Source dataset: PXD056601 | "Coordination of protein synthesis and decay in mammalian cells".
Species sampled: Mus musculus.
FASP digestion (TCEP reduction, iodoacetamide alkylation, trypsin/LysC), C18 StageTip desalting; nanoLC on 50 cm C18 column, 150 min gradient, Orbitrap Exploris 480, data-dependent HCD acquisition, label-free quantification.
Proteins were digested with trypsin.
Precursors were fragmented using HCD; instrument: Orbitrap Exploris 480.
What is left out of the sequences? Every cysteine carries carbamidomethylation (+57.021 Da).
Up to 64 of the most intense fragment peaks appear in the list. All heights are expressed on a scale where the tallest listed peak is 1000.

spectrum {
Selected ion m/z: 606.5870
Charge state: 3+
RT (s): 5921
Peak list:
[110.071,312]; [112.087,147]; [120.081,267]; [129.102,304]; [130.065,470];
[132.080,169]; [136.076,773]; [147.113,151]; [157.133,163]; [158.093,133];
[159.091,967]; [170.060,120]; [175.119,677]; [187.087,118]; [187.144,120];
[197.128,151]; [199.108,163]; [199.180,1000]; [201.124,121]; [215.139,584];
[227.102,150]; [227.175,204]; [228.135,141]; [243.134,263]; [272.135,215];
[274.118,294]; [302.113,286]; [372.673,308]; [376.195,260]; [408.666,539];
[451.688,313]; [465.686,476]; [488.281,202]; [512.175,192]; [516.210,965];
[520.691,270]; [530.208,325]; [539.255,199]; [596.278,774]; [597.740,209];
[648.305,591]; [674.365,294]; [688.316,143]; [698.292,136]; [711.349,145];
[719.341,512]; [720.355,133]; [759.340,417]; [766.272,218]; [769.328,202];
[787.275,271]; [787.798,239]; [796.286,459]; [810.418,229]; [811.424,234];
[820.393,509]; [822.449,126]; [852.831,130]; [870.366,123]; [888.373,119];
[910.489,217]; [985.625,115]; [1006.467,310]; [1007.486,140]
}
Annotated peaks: 175.119 -> y(1) +R, 376.195 -> y(3) +SN, 539.255 -> y(4) +Y, 596.278 -> y(5) +G, 759.340 -> y(6) +Y, 888.373 -> y(7) +E, 796.286 -> y(12)++, 852.831 -> y(13)++ +I, 227.175 -> b(2) +LI, 158.093 -> y(1)-NH3, 272.135 -> y(2)-NH3, 870.366 -> y(7)-H2O, 199.180 -> a(2), 112.087 -> Imm-R-NH3, 136.076 -> Imm-Y, 159.091 -> Imm-W
Likeliest peptide: LISWYDNEYGYSNR with a potassium ion in place of a proton (+37.956 Da); the site is not settled - highly likely
Observed mass: 1816.739 Da